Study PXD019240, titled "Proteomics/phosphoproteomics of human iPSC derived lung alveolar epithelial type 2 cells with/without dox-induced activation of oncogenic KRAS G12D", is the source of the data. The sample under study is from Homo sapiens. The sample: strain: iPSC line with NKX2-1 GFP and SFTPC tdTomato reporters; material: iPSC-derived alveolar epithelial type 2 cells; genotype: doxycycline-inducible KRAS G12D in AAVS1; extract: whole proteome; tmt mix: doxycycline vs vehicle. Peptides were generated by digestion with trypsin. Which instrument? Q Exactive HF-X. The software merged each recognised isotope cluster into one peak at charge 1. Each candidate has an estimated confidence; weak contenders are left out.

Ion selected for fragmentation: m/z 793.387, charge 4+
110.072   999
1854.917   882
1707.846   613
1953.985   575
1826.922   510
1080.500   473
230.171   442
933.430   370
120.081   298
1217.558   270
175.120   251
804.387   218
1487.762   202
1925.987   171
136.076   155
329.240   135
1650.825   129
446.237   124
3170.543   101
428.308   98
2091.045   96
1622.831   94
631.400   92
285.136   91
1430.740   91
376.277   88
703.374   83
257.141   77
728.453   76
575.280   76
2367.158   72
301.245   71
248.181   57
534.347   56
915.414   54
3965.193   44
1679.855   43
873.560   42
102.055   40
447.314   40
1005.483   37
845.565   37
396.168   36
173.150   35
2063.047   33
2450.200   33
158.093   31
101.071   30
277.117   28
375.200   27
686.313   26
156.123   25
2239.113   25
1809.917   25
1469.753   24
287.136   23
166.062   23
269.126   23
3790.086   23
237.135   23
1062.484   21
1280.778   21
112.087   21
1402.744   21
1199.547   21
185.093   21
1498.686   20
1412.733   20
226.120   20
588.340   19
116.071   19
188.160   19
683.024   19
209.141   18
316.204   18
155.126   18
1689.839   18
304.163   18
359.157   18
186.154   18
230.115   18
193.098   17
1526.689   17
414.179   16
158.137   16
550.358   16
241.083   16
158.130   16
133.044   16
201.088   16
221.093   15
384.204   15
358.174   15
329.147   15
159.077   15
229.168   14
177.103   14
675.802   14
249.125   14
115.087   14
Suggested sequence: [+229.1629]-VVC[+57.0215]DEN[-17.0265]GSK[+229.1629]GYGFVHFETQEAAER
Confidence in the match: likely
Could also be: none found
Precursor neutral mass: 3169.519 Da
Matched peaks:
175.120,y1
304.163,y2
375.200,y3
446.237,y4
575.280,y5
804.387,y7
933.430,y8
1080.500,y9
1217.558,y10
329.240,b1
428.308,b2
588.340,b3
703.374,b4
1430.740,b9
1487.762,b10
1650.825,b11
1707.846,b12
1854.917,b13
1953.985,b14
2091.045,b15
2367.158,b17
158.093,y1-NH3
287.136,y2-NH3
358.174,y3-NH3
686.313,y6-NH3
915.414,y8-H2O
1062.484,y9-H2O
1199.547,y10-H2O
1412.733,b9-H2O
1469.753,b10-H2O
1689.839,b12-H2O
2450.200,b18-H2O
301.245,a1
1402.744,a9
1622.831,a11
1679.855,a12
1826.922,a13
1925.987,a14
2063.047,a15
3170.543,p
193.098,int(GY-CO)
201.088,int(EA)
209.141,int(VH-CO)
221.093,int(GY)
230.115,int(TQ)
237.135,int(VH)
249.125,int(FE-CO)
257.141,int(HF-CO)
277.117,int(FE)
285.136,int(HF)
329.147,int(QEA)
359.157,int(ETQ)
384.204,int(FVH)
396.168,int(HFE-H2O)
414.179,int(HFE)
101.071,Q immonium
102.055,E immonium
110.072,H immonium
112.087,R-NH3 immonium
120.081,F immonium
133.044,C(cam) immonium
136.076,Y immonium
230.171,whole tag